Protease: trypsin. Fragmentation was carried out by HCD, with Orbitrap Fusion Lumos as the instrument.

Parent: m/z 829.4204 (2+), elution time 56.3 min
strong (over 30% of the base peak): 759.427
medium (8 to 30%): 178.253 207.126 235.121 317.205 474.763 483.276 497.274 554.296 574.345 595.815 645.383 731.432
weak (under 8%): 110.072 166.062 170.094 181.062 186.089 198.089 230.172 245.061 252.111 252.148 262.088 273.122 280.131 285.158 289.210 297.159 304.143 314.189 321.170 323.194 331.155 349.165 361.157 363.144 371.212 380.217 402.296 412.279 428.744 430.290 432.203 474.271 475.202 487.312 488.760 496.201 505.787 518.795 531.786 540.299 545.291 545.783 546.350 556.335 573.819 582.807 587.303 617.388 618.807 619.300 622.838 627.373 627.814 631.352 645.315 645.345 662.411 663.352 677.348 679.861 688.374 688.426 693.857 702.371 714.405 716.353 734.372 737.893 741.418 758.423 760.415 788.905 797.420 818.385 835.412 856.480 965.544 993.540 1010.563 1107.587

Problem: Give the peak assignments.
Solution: imm H = 110.072, internal AN = 186.089, internal PH-CO = 207.126, whole tag = 230.172, internal PH = 235.121, internal HN = 252.111, internal NM[+15.9949] = 262.088, internal SAN = 273.122, internal VNA = 285.158, a1 = 289.210, b1 = 317.205, internal NPH = 349.165, internal NM[+15.9949]V = 361.157, a2 = 402.296, b2-H2O = 412.279, b2 = 430.290, internal NM[+15.9949]VN = 475.202, b3 = 487.312, b8-NH3 2+ = 488.760, internal PHNM[+15.9949] = 496.201, b8 2+ = 497.274, b9-H2O 2+ = 545.291, b9-NH3 2+ = 545.783, a4 = 546.350, b9 2+ = 554.296, b4-H2O = 556.335, b4 = 574.345, a5 = 617.388, b10-H2O 2+ = 618.807, b10-NH3 2+ = 619.300, b5-H2O = 627.373, b10 2+ = 627.814, b5 = 645.383, b11 2+ = 677.348, a6 = 731.432, b12 2+ = 734.372, b6-H2O = 741.418, b6 = 759.427, prec-CH4SO 2+ = 797.420, y8-CH4SO = 835.412, b7 = 856.480, a8 = 965.544, b8 = 993.540, b9 = 1107.587

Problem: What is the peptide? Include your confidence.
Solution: [+229.1629]-SLGSANPHNM[+15.9949]VNAT
Reliability: 99%

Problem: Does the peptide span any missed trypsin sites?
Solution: There are none.